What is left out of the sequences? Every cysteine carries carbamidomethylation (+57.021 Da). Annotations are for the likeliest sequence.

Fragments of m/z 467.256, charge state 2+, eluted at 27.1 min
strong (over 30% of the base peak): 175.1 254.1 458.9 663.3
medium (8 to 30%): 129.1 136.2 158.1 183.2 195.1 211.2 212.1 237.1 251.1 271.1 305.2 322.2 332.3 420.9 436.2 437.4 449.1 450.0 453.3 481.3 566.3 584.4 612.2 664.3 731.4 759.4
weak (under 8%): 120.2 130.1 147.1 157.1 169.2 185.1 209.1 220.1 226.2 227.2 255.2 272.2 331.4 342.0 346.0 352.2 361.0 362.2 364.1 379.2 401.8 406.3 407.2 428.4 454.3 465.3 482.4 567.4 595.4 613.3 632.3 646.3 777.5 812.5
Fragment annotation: 175.1 -> y1 +R, 322.2 -> y2 +F, 453.3 -> y3 +M, 566.3 -> y4 +I, 663.3 -> y5 +P, 332.3 -> y5 2+, 271.1 -> b2 +NR, 481.3 -> b4 +PI, 612.2 -> b5 +M, 759.4 -> b6 +F, 157.1 -> y1-H2O, 158.1 -> y1-NH3, 305.2 -> y2-NH3, 436.2 -> y3-NH3, 646.3 -> y5-NH3, 254.1 -> b2-NH3, 595.4 -> b5-NH3, 584.4 -> a5, 120.2 -> immonium F, 454.3 -> y3 isotope, 482.4 -> b4 isotope, 567.4 -> y4 isotope, 613.3 -> b5 isotope, 664.3 -> y5 isotope
Suggested sequence: NRPIMFR
Conf.: confident
PTMs: none | Theoretical neutral mass: 932.5014 Da | Peptide ends: one end was not made by the enzyme | Residues the ladder does not order: N1-R2

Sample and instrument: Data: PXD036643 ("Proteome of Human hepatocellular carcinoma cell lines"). Origin (species): Homo sapiens. Sample conditions: run type: fraction series; strain: HCCLM3; material: cultured cells; health: hepatocellular carcinoma; medium: DMEM with 10% fetal bovine serum; extract: whole-cell lysate tryptic peptides, high-pH reversed-phase fractionated; fraction: 6. The peptides come from proteins digested with trypsin. Recorded with HCD fragmentation (instrument: Q Exactive HF). Fragment m/z values are accurate only to about 0.5.